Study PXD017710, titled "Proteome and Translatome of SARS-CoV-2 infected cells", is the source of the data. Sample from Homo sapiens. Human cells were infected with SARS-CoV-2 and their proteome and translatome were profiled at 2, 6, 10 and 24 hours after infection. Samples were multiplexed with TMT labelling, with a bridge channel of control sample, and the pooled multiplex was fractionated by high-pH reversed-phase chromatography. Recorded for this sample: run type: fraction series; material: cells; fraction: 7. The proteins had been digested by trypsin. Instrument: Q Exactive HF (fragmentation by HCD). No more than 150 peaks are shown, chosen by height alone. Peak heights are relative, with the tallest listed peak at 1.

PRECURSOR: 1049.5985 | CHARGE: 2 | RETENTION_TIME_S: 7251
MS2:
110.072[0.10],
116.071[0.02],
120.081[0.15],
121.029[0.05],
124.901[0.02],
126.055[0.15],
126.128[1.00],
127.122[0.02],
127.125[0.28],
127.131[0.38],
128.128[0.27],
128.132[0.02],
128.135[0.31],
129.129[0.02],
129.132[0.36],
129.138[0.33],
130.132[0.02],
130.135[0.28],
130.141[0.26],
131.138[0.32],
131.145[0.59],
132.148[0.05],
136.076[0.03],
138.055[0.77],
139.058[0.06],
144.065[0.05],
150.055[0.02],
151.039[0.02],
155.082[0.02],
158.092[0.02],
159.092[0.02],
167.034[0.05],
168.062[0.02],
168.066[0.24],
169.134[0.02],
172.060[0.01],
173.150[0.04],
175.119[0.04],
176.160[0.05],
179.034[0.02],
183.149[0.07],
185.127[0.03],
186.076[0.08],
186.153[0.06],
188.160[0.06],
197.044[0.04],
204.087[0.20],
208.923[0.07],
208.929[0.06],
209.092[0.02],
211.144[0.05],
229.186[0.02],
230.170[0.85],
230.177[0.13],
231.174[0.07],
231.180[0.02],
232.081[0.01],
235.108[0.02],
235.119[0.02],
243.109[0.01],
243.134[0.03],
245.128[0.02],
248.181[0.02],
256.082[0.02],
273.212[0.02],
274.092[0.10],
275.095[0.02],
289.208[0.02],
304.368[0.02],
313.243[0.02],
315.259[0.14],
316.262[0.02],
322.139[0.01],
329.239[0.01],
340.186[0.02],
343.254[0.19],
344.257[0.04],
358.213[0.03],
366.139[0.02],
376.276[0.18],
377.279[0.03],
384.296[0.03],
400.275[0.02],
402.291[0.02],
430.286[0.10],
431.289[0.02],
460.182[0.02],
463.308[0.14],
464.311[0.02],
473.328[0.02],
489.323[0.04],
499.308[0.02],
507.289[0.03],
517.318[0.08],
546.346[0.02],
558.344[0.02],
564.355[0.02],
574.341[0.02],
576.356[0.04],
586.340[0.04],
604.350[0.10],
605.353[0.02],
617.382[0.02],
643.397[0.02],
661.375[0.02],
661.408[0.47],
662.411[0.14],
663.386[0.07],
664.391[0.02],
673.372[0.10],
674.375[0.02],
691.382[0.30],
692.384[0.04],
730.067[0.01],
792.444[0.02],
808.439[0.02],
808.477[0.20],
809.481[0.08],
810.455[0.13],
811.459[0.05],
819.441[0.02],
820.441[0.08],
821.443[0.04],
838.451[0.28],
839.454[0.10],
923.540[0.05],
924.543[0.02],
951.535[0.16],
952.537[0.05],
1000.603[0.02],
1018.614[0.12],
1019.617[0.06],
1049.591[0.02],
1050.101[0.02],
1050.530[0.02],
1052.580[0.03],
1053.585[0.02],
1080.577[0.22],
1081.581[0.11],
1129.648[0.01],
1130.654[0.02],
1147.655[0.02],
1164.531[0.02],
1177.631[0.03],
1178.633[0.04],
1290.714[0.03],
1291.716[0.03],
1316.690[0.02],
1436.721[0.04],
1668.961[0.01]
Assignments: imm. F = 120.08, reporter = 126.13, reporter = 127.12, reporter = 127.13, reporter = 127.13, reporter = 128.13, reporter = 128.13, reporter = 128.14, reporter = 129.13, reporter = 129.13, reporter = 129.14, reporter = 130.13, reporter = 130.14, reporter = 130.14, reporter = 131.14, reporter = 131.15, reporter iso1 = 132.15, PI-CO internal = 183.15, PI internal = 211.14, cleaved tag = 230.17, cleaved tag iso1 = 231.17, SF internal = 235.11, IE internal = 243.13, FP internal = 245.13, a1 = 315.26, a1 iso1 = 316.26, SSF internal = 322.14, IEP internal = 340.19, b1 = 343.25, b1 iso1 = 344.26, PIF internal = 358.21, y1 = 376.28, y1 iso1 = 377.28, a2 = 402.29, b2 = 430.29, b2 iso1 = 431.29, y2 = 463.31, y2 iso1 = 464.31, a3 = 489.32, b3-H2O = 499.31, b3 = 517.32, y3-H2O = 546.35, y3 = 564.36, a4 = 576.36, b4-H2O = 586.34, b4 = 604.35, b4 iso1 = 605.35, y4-H2O = 643.40, y4 = 661.41, y4 iso1 = 662.41, a5 = 663.39, a5 iso1 = 664.39, b5-H2O = 673.37, b5-H2O iso1 = 674.38, b5 = 691.38, b5 iso1 = 692.38, y5 = 808.48, y5 iso1 = 809.48, a6 = 810.46, a6 iso1 = 811.46, b6-H2O = 820.44, b6-H2O iso1 = 821.44, b6 = 838.45, b6 iso1 = 839.45, a7 = 923.54, a7 iso1 = 924.54, b7 = 951.54, b7 iso1 = 952.54, y7-H2O = 1000.60, y7 = 1018.61, y7 iso1 = 1019.62, parent^2 = 1049.59, parent^2 iso1 = 1050.10, a8 = 1052.58, a8 iso1 = 1053.59, b8 = 1080.58, b8 iso1 = 1081.58, y8-H2O = 1129.65, y8-H2O iso1 = 1130.65, y8 = 1147.66, b9 = 1177.63, b9 iso1 = 1178.63, b10 = 1290.71, b10 iso1 = 1291.72
Putative peptide: [TMT6plex]-ISSSSFIEPIFPTSK[TMT6plex]
Assignment confidence: confident
Alternatives: nothing close
PTMs: a TMT 6/10/11-plex tag on the N-terminus and a TMT 6/10/11-plex tag on K15; Chemical formula: C92[13C]8H158N18[15N]2O28; Error: +2.9 ppm; Species: Homo sapiens; Neutral mass: 2097.182 Da; Stretches of unproven order: none